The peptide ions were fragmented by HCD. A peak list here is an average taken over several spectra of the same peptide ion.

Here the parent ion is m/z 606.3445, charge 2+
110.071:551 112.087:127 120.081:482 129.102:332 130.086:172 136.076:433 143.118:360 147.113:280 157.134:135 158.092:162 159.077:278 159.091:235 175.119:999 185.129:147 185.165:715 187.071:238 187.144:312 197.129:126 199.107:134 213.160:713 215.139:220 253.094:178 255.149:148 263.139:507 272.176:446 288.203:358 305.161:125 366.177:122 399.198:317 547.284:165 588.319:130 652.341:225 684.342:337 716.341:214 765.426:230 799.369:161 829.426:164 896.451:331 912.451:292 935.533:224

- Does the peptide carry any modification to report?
  The answer is yes: oxidation on M7.

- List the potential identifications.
  VLAVIGM(ox)LHDK, probability 0.99

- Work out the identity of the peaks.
    110.07 imm H
  129.10 y1-H2O+
  130.09 y1-NH3+
  147.11 y1+
  185.17 a2+
  213.16 b2+
  366.18 internal LHD
  399.20 y3+
  652.34 y6-CH4SO+
  716.34 y6+
  765.43 y7-CH4SO+
  829.43 y7+
  935.53 y9-CH4SO+

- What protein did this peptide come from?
  Dihydrofolate synthase/folylpolyglutamate synthase (folC, P08192), residues 326 to 336.

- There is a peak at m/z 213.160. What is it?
  m/z 213.160 is assigned as b2+, that is, the first 2 residues (VL), charge 1+.

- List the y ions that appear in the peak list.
  y1, y3, y6 and y7.

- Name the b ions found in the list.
  b2.